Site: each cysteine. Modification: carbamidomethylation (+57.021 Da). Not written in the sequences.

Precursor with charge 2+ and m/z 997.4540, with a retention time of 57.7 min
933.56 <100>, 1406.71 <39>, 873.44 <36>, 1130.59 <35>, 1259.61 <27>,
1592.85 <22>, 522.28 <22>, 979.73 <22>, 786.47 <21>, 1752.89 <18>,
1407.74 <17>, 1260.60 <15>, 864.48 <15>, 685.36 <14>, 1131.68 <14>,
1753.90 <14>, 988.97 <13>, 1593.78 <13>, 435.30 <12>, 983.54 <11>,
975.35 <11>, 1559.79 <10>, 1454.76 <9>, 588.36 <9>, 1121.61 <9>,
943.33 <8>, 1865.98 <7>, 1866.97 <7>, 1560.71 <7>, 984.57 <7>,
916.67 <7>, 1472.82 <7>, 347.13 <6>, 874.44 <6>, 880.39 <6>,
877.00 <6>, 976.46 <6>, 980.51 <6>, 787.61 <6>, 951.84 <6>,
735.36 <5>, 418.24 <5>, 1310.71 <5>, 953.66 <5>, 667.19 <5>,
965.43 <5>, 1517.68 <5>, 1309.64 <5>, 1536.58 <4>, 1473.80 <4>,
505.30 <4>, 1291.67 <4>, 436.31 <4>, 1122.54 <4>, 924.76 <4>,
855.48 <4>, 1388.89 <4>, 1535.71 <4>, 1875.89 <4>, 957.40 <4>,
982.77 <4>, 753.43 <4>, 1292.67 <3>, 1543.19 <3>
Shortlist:
* KLCGEFEEQSTYSPYR (about even, 50%)
* KICGEFEEQSTYSPYR (about even, 50%)
These differ only by I and L, which have the same mass.
Interpreted peaks (top candidate): y3-NH3 at 418.24, y3 at 435.30, y3 M+1 at 436.31, y4-NH3 at 505.30, y4 at 522.28, b5 at 588.36, y5 at 685.36, b6 at 735.36, y6 at 786.47, y6 M+1 at 787.61, y7-H2O at 855.48, b7 at 864.48, y7 at 873.44, y7 M+1 at 874.44, y14(2+) at 877.00, y15(2+) at 933.56, a8 at 965.43, y8-H2O at 983.54, b9 at 1121.61, b9 M+1 at 1122.54, y9 at 1130.59, y9 M+1 at 1131.68, y10 at 1259.61, y10 M+1 at 1260.60, b11-H2O at 1291.67, b11 at 1309.64, y11 at 1406.71, y11 M+1 at 1407.74, b12-H2O at 1454.76, b12 at 1472.82, b12 M+1 at 1473.80, y12-H2O at 1517.68, y12 at 1535.71, y12 M+1 at 1536.58, b13 at 1559.79, b13 M+1 at 1560.71, y13 at 1592.85, y13 M+1 at 1593.78, y14 at 1752.89, y14 M+1 at 1753.90, y15 at 1865.98, y15 M+1 at 1866.97

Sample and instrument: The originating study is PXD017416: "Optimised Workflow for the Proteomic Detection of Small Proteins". The sample under study is from Bacillus subtilis subsp. subtilis str. 168. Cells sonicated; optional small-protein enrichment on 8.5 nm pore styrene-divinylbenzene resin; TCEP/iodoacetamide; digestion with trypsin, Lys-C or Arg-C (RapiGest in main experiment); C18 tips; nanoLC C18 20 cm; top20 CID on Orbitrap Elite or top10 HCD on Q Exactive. Sample conditions: strain: 168 trp+; material: cells; extract: trypsin digest; method: LTQ Orbitrap Elite, CID. The protease here was trypsin. Fragmentation was done with CID. Fragment m/z values are accurate only to about 0.5.